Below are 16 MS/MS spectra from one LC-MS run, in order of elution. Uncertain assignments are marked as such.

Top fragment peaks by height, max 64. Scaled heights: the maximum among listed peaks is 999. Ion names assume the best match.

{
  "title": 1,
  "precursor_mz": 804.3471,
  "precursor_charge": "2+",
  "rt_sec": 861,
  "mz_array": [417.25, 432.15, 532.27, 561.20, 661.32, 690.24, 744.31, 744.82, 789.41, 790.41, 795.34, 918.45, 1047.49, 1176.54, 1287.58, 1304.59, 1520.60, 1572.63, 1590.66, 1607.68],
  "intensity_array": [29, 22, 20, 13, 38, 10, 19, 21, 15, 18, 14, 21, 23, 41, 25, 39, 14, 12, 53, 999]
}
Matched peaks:
1607.68,precursor
1176.54,y9
1304.59,y10
661.32,y5
417.25,y3
1287.58,y10-NH3
1047.49,y8
432.15,b3
918.45,y7
532.27,y4
789.41,y6
795.34,precursor-H2O++
561.20,b4
690.24,b5
Candidate sequences:
#1 C(pam)EQEEEKEDLER, probability 0.99

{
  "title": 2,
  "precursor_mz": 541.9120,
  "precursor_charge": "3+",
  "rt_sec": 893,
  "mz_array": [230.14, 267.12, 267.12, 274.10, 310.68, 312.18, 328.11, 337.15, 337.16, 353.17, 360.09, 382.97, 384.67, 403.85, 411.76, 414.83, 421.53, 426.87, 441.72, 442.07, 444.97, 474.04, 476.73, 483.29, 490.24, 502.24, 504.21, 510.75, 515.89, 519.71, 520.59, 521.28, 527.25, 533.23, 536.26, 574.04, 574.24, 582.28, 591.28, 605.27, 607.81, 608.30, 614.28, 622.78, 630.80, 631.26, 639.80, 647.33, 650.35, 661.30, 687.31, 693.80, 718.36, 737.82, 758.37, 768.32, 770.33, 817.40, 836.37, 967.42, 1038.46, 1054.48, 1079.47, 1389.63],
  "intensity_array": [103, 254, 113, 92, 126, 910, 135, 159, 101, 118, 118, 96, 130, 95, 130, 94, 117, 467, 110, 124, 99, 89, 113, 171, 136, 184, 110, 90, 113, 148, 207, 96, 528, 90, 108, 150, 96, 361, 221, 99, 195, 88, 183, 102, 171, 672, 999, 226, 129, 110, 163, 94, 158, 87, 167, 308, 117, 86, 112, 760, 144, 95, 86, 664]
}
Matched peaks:
639.80,y11++
312.18,y2
631.26,y5
1389.63,y12-H2O
527.25,y9++
426.87,y11+++
582.28,y10-H2O++
768.32,y6
591.28,y10++
607.81,y11-CH4SO++
630.80,y11-H2O++
328.11,b3-H2O
384.67,y6++
476.73,y8++
574.24,y4
817.40,y7-CH4SO
Candidate sequences:
#1 DTEPQTALHGM(ox)DHR, probability 0.99

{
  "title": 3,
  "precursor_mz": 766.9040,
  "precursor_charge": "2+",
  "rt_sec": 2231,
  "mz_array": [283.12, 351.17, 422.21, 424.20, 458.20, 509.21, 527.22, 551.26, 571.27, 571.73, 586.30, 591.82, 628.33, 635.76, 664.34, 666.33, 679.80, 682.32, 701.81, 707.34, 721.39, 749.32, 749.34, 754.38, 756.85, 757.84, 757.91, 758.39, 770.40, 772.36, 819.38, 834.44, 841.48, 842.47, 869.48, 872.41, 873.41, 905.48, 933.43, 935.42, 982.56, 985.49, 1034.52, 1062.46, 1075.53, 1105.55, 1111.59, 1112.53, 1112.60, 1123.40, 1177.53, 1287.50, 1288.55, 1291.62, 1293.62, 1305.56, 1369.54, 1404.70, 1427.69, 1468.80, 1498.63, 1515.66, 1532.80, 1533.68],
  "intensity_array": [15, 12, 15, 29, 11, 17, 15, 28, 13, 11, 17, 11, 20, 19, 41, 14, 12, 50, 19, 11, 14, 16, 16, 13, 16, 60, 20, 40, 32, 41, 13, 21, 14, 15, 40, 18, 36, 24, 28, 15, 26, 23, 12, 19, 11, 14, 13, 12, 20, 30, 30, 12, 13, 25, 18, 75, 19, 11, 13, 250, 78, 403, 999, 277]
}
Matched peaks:
1532.80,precursor
664.34,y6
758.39,precursor-NH3++
869.48,b9
770.40,b8
551.26,y5
982.56,b10
1291.62,y13
905.48,y9
834.44,y8
757.91,precursor-H2O++
628.33,b6
422.21,y4
1105.55,y11
841.48,a9
1111.59,b11
1034.52,y10
351.17,y3
1404.70,y14
591.82,b12++
Candidate sequences:
#1 KIGEAEAAVIEAM(ox)GK, probability 0.90

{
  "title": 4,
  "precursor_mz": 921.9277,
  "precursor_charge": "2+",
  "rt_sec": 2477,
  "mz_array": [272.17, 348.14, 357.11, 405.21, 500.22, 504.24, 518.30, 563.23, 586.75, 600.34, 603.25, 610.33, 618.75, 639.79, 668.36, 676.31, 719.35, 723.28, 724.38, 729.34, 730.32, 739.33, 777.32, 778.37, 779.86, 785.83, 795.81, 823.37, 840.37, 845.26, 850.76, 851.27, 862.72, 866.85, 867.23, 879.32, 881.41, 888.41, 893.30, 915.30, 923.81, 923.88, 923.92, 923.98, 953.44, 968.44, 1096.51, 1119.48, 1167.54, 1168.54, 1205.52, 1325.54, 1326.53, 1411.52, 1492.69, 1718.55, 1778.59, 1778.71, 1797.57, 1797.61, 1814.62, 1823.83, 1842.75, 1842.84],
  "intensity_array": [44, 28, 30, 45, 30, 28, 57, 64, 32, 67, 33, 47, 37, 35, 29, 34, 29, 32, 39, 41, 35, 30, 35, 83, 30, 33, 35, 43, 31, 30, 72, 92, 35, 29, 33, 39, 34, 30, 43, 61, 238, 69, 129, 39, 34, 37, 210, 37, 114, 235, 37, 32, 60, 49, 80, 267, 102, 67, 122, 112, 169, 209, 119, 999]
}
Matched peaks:
1842.84,precursor
1096.51,y12
1167.54,y13
778.37,y16++
563.23,b4
610.33,y6
272.17,y2
729.34,b6-H2O
724.38,y8
968.44,y10
1119.48,b10
730.32,b6-NH3
676.31,b5
Candidate sequences:
#1 WTQM(ox)LAGAEDGGPGPSPR, probability 0.90

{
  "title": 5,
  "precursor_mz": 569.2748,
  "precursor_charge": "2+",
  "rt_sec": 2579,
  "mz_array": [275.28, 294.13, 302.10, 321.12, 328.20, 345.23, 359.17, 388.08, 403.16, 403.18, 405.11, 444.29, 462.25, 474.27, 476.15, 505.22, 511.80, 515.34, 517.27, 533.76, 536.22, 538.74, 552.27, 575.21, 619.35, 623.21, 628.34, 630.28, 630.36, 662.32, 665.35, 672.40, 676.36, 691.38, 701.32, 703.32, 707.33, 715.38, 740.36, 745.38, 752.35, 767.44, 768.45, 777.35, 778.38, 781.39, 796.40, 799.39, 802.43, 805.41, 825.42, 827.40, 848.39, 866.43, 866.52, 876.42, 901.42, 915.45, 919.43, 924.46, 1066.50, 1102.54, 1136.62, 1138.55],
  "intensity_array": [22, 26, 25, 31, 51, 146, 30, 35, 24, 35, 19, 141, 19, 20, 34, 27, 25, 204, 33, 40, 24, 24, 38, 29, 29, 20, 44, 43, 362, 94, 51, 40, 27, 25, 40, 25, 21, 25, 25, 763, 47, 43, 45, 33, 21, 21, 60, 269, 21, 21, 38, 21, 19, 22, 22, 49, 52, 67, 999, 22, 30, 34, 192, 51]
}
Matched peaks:
919.43,y8
745.38,y7
630.36,y6
515.34,y5
345.23,y3
444.29,y4
901.42,y8-H2O
328.20,y3-NH3
533.76,y9++
476.15,internal-C(pam)DDA
1066.50,y9
623.21,b5
405.11,internal-C(pam)DD
Candidate sequences:
#1 AFC(pam)DDAVGLR, probability 0.99

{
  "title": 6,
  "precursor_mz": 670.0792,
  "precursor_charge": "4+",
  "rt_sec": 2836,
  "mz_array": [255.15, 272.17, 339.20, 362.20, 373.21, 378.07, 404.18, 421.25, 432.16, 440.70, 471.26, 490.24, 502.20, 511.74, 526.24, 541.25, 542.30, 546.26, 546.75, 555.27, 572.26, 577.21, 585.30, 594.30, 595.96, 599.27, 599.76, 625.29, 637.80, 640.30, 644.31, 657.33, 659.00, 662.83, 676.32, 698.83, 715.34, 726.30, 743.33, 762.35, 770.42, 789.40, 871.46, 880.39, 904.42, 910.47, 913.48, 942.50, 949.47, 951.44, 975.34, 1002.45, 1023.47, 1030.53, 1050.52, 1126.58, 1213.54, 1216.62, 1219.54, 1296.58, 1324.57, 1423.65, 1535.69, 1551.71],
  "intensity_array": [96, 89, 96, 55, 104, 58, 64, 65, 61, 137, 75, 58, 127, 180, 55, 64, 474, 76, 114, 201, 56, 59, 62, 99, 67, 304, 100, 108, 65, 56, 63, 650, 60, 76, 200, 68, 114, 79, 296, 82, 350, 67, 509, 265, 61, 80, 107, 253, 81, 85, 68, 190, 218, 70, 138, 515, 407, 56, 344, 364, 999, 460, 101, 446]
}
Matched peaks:
1324.57,b12
657.33,y6
1126.58,y11
871.46,y8
542.30,y5
1423.65,b13
1551.71,b14
1296.58,a12
770.42,y7
743.33,b7
880.39,b8
942.50,y9
511.74,b10++
440.70,b8++
502.20,b4
715.34,a7
255.15,y2-NH3
272.17,y2
951.44,b9
726.30,b7-NH3
471.26,y4
640.30,y6-NH3
Candidate sequences:
#1 RDDDGALHAAC(pam)QVQPSATLDAAQPR, probability 0.99

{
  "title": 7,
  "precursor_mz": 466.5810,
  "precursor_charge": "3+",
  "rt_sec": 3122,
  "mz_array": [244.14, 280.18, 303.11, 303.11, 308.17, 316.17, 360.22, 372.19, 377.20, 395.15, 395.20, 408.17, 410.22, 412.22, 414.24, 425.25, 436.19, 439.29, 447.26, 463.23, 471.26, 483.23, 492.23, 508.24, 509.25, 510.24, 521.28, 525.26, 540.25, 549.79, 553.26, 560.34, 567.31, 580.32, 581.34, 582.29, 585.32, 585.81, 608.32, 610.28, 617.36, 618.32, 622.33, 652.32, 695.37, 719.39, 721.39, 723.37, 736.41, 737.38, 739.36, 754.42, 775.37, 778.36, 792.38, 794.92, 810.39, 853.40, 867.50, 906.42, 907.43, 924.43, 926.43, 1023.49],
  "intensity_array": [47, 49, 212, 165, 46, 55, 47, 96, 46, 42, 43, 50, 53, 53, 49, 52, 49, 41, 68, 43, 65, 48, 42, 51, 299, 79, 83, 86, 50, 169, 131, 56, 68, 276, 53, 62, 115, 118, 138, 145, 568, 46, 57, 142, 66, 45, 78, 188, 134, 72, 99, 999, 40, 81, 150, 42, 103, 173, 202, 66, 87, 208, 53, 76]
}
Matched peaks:
754.42,y7
617.36,y6
867.50,y8
549.79,y10++
303.11,internal-AGC(pam)
736.41,y7-H2O
585.81,y11++ iso1
585.32,y11++
372.19,internal-GLSN
521.28,y9++
737.38,y7-NH3
447.26,y4
560.34,y5
425.25,y8-H2O++
414.24,internal-LSNV
360.22,y3
395.20,internal-HGLS
Candidate sequences:
#1 DLAGC(pam)IHGLSNVK, probability 0.99

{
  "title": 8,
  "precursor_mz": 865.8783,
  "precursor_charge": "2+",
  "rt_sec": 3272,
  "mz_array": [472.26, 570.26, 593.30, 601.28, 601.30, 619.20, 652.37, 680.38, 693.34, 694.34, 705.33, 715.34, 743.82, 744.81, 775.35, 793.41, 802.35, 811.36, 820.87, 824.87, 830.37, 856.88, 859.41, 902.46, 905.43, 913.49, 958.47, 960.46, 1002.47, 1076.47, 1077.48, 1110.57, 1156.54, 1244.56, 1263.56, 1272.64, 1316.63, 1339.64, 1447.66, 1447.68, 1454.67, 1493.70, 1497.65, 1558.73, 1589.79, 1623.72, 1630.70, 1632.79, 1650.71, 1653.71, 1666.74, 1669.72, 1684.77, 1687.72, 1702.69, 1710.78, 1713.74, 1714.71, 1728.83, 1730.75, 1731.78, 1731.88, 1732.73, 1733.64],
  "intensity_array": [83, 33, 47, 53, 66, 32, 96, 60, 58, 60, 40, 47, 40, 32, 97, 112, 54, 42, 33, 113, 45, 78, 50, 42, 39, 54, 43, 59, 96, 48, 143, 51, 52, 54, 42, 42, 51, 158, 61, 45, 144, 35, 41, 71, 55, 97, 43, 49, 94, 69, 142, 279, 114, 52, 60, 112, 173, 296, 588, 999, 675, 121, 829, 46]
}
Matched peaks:
1730.75,precursor
1339.64,y10
1454.67,y11
856.88,precursor-H2O++
680.38,y5
958.47,y7
Candidate sequences:
#1 EM(ox)DPFHYDYQTLR, probability 0.90

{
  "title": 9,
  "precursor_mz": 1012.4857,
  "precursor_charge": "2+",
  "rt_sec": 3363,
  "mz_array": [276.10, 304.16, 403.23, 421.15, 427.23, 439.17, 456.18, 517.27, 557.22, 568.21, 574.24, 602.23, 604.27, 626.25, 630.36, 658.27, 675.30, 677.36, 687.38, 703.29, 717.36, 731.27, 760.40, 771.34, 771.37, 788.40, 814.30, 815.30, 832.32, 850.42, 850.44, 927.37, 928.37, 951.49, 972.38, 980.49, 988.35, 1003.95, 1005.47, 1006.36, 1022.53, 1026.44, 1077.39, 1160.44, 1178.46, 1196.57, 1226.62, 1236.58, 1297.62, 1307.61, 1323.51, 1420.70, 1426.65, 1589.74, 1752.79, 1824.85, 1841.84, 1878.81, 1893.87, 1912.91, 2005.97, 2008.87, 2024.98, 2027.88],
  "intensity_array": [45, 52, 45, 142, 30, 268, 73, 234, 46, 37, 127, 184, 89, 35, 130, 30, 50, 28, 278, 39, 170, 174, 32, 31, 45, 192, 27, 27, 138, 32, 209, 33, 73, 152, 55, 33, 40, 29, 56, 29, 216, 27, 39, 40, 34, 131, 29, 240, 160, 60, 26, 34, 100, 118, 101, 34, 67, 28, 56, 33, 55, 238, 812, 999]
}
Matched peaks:
1236.58,y11
788.40,b7
717.36,b6
604.27,b5
1307.61,y12
771.37,b7-NH3
1420.70,y13
980.49,precursor-CH4SO++
927.37,y8
760.40,a7
1026.44,y9
Candidate sequences:
#1 FAQEQIAPLVSTM(ox)DENSK, probability 0.90

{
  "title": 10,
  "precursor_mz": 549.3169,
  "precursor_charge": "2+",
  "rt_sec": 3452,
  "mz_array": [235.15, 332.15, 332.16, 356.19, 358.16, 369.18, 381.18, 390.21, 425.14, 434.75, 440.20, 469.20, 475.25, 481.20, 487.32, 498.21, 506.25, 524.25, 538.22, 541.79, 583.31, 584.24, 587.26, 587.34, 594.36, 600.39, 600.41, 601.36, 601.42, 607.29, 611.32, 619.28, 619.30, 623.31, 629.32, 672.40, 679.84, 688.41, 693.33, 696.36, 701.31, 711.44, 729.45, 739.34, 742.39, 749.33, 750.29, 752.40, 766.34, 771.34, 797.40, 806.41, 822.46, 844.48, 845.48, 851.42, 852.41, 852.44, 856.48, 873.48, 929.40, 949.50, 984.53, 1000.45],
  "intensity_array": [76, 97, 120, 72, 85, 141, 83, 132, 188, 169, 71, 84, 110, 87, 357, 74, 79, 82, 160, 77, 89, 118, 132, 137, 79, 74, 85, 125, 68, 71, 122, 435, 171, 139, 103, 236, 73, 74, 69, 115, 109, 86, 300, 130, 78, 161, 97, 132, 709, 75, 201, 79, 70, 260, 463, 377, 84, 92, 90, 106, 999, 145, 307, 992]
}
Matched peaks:
487.32,y4
729.45,y6
369.18,b3
481.20,b4-NH3
711.44,y6-H2O
600.41,y5
498.21,b4
Candidate sequences:
#1 (pyro)-QEKELLNLK, probability 0.90

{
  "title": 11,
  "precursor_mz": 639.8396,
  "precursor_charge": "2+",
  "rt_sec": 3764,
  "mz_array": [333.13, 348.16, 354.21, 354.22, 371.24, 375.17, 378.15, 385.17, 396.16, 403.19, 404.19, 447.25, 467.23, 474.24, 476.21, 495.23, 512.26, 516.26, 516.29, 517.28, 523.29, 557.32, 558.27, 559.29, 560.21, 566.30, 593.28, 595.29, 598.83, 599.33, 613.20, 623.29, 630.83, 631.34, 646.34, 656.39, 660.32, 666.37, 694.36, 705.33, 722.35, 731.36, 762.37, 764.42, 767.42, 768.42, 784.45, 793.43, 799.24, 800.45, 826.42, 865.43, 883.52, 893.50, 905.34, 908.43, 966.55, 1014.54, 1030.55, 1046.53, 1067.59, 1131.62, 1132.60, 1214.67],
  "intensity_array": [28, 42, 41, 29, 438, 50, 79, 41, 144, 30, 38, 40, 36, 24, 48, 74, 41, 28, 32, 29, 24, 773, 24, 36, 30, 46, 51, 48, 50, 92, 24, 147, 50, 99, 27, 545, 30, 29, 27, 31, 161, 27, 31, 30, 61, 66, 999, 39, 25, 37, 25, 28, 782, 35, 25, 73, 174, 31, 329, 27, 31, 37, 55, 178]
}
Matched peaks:
784.45,y6
883.52,y7
557.32,y4
656.39,y5
371.24,y3
1030.55,y8
966.55,y8-CH4SO
722.35,b6
623.29,b5
396.16,b3
378.15,b3-H2O
495.23,b4
908.43,b7
767.42,y6-NH3
375.17,internal-M(ox)VQ
630.83,precursor-H2O++
476.21,internal-TM(ox)VQ
595.29,a5
566.30,y9++
348.16,internal-TM(ox)V
354.21,y3-NH3
467.23,a4
1067.59,y9-CH4SO
705.33,b6-NH3
694.36,a6
474.24,internal-M(ox)VQV
Candidate sequences:
#1 FTM(ox)VQVWPVR, probability 0.99

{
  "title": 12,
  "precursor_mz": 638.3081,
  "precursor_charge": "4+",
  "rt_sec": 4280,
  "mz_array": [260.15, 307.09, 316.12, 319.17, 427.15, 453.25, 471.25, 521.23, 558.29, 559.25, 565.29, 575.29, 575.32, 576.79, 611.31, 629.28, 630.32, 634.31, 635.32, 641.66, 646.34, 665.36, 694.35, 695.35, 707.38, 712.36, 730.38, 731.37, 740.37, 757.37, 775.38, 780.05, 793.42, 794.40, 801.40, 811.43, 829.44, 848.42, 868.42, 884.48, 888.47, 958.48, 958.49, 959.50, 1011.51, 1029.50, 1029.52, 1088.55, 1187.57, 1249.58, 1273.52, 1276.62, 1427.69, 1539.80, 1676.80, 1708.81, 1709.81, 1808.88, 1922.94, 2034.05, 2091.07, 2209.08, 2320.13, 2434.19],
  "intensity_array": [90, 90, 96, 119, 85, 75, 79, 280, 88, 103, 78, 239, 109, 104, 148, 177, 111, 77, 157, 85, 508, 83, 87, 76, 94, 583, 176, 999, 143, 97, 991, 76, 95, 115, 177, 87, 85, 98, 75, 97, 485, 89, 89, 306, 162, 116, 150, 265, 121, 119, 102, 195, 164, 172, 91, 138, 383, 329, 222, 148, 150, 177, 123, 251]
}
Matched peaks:
731.37,y7
1709.81,y15
1808.88,y16
521.23,y5
2209.08,y19
2320.13,y20-H2O
319.17,y3
634.31,y6
780.05,y20+++
868.42,y8
Candidate sequences:
#1 DPEC(pam)LLVATDRDPWHPLSDGSR, probability 0.90

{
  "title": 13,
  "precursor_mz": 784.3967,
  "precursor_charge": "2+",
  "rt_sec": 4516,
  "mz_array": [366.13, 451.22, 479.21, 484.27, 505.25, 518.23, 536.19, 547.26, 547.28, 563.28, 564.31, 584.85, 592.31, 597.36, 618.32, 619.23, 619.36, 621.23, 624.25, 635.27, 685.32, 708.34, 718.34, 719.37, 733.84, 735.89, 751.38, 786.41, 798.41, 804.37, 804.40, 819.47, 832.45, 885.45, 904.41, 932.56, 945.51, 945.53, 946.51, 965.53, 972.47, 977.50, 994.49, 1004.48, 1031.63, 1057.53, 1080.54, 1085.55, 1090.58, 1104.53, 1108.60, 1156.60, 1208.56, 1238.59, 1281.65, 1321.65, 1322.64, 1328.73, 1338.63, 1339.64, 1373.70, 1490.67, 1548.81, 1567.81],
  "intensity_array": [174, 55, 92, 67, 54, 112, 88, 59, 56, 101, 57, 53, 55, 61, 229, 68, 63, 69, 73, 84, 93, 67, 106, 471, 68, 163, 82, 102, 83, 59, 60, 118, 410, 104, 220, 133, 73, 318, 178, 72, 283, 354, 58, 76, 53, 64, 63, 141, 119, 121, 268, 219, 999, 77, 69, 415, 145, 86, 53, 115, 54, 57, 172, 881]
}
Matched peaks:
719.37,y6
832.45,y7
945.53,y8
1108.60,y9
618.32,y5
Candidate sequences:
#1 GDLC(pam)YLLTSQIDR, probability 0.90

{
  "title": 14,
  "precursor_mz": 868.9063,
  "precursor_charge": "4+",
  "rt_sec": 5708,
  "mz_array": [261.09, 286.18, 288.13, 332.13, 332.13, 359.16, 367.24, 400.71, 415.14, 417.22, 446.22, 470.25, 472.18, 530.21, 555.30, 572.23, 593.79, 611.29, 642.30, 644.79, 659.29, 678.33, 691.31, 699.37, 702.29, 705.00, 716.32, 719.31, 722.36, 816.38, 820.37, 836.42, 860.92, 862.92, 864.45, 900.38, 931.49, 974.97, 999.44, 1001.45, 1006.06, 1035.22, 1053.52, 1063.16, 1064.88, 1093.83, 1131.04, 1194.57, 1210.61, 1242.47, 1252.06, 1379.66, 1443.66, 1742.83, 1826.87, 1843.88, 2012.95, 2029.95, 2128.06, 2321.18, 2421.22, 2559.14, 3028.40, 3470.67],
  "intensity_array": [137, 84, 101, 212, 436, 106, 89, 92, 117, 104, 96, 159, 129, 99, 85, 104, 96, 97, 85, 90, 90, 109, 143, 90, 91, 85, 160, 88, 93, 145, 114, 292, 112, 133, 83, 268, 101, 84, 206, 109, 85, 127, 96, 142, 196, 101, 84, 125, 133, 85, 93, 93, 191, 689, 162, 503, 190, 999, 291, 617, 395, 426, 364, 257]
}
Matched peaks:
2029.95,y17
1742.83,y15
1843.88,y16
2559.14,y22
3028.40,y26
836.42,y7
332.13,b3
1443.66,b13
2012.95,y17-NH3
1826.87,y16-NH3
716.32,b6
261.09,b2
862.92,y15-H2O++
288.13,y5-NH3++
Candidate sequences:
#1 MEAIPC(pam)VVGDEEVWTSDVQYQVSPFNHGHK, probability 0.90

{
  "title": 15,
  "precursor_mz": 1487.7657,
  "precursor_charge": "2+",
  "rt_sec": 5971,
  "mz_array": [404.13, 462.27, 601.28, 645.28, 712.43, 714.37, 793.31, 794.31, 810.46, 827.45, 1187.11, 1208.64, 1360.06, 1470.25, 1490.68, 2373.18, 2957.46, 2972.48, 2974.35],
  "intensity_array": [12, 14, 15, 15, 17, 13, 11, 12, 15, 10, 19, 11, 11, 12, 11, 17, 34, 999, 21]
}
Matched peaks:
462.27,y4
793.31,b7-NH3
Candidate sequences:
#1 FFDSQGQVLLTDTNTQFVEQTIAIMK, probability 0.60
#2 something unlisted, probability 0.40

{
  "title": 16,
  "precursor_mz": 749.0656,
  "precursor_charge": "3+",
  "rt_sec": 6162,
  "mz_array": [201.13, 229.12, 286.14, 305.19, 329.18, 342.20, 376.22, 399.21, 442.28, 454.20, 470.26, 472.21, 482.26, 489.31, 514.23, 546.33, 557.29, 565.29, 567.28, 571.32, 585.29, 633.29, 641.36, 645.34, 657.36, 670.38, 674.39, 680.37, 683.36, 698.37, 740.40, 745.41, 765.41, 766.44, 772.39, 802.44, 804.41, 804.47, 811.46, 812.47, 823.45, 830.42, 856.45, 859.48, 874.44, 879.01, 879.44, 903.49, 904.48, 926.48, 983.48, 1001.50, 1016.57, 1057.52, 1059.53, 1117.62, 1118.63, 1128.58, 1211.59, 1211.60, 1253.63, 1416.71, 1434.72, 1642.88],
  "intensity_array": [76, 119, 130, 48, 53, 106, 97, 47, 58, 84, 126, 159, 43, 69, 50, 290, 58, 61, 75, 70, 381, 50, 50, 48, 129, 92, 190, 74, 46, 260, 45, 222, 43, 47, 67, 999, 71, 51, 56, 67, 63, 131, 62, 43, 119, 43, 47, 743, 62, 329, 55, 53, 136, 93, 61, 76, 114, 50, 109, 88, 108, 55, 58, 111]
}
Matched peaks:
802.44,y9
903.49,y10
585.29,b6
926.48,b9
546.33,y6
698.37,b7
745.41,y8
674.39,y7
472.21,b5
1016.57,y11
286.14,b3
657.36,y7-NH3
229.12,b2
1642.88,y17-H2O
342.20,internal-DII
376.22,y4
1057.52,b10
670.38,a7
1211.60,b12-H2O
454.20,b5-H2O
201.13,a2
1117.62,y12
567.28,b6-H2O
680.37,b7-H2O
489.31,y5
557.29,a6
1434.72,y15
811.46,b8
1416.71,y15-H2O
329.18,y7-NH3++
1128.58,b11
305.19,y3
765.41,y16-H2O++
Candidate sequences:
#1 DLGADIILDMATLTGAQGIATGK, probability 0.99

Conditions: Organism of origin: Homo sapiens. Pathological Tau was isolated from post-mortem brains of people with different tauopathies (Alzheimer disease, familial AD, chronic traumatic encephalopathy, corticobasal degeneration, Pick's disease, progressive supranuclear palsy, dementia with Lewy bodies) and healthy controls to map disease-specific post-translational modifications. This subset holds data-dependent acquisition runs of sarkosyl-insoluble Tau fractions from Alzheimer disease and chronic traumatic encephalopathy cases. Experimental condition: material: cerebral cortex; clinical group: chronic traumatic encephalopathy; extract: sarkosyl-insoluble fraction. Digestion was done with trypsin. The instrument was timsTOF Pro.